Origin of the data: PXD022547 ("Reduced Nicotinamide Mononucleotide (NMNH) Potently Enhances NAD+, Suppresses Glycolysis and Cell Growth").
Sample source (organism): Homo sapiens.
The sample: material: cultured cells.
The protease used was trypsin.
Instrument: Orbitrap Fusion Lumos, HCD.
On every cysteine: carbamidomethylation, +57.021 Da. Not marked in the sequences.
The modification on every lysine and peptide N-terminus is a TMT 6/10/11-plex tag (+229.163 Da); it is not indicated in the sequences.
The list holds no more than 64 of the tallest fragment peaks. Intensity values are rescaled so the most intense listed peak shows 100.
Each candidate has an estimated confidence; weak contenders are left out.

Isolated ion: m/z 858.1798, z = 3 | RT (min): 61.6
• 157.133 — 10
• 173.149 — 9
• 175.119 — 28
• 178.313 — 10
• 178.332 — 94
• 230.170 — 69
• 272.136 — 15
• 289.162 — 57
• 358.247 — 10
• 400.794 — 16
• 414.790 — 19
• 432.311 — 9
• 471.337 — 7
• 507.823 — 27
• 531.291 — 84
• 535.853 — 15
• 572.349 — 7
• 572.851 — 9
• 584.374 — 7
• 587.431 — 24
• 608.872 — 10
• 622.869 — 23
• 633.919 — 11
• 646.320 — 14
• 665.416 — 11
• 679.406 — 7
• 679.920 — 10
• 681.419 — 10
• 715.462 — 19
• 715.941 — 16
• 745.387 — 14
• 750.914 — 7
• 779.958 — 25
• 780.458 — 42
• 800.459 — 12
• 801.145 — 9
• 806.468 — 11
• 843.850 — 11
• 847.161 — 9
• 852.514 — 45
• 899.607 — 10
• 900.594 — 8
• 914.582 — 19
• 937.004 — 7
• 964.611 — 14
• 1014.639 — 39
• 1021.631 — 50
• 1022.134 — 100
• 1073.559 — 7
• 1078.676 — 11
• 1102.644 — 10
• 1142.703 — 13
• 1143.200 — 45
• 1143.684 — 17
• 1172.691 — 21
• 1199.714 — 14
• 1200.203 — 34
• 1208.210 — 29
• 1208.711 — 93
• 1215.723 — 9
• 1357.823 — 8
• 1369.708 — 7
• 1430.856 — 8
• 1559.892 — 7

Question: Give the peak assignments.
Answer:
m/z 175.119: y1
m/z 289.162: y2
m/z 531.291: y4
m/z 646.320: y5
m/z 745.387: y6
m/z 1102.644: y7
m/z 1215.723: y8
m/z 779.958: y11^2
m/z 587.431: b1
m/z 358.247: b2^2
m/z 414.790: b3^2
m/z 899.607: b4
m/z 1014.639: b5
m/z 507.823: b5^2
m/z 1143.684: b6
m/z 572.349: b6^2
m/z 622.869: b7^2
m/z 1357.823: b8
m/z 679.406: b8^2
m/z 914.582: b10^2
m/z 1021.631: b12^2
m/z 1142.703: b14^2
m/z 1199.714: b15^2
m/z 272.136: y2-17
m/z 852.514: precursor-17^3
m/z 230.170: whole tag
m/z 572.851: b6^2 M+1
m/z 780.458: y11^2 M+1
m/z 1022.134: b12^2 M+1

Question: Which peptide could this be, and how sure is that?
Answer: KQLADETLLKVDLENR 99%

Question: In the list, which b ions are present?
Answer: b1, b2, b3, b4, b5, b6, b7, b8, b10, b12, b14 and b15.

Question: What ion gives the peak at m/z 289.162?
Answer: m/z 289.162 is due to y2, that is, the last 2 residues (NR), charge 1+.